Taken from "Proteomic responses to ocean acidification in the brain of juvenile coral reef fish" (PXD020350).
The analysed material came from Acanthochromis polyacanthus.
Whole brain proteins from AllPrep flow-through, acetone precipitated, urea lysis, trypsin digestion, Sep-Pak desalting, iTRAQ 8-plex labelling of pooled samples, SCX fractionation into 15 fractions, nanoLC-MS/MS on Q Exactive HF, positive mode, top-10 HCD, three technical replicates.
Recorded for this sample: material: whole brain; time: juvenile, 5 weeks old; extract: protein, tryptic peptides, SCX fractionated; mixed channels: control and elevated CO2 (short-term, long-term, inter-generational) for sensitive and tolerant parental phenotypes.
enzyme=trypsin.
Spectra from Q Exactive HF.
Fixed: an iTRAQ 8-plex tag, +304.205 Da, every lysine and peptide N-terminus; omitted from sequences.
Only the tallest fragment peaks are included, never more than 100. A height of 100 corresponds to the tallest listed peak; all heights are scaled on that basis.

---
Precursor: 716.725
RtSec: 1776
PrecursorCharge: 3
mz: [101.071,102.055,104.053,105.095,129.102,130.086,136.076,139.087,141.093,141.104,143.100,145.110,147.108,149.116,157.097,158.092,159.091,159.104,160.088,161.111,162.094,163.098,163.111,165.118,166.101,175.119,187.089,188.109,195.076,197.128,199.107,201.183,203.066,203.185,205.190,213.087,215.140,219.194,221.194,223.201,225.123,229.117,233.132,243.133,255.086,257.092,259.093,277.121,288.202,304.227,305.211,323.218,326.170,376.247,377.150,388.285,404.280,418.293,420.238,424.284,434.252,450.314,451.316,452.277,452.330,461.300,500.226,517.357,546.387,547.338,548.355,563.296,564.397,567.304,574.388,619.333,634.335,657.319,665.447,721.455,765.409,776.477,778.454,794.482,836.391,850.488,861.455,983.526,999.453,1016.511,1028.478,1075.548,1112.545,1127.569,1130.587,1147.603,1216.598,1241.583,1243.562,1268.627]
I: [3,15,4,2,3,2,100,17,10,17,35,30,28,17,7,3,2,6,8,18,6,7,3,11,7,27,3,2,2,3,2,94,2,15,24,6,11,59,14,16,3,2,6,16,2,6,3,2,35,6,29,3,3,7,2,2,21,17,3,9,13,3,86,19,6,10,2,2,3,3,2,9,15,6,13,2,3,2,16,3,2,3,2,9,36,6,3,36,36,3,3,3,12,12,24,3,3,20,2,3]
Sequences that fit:
- EEASDYLELETIK (very strong, 99%)
Protein's organism: Acanthochromis polyacanthus | Precursor neutral mass: 2147.153 Da
Assignments: 136.076 = imm(Y) | 451.316 = y1 | 836.391 = b5 | 999.453 = b6 | 305.211 = cleaved tag | 1241.583 = b8 | 665.447 = y3 | 102.055 = imm(E) | 564.397 = y2 | 434.252 = b1 | 1112.545 = b7 | 794.482 = y4 | 563.296 = b2 | 776.477 = y4-H2O | 634.335 = b3 | 546.387 = y2-H2O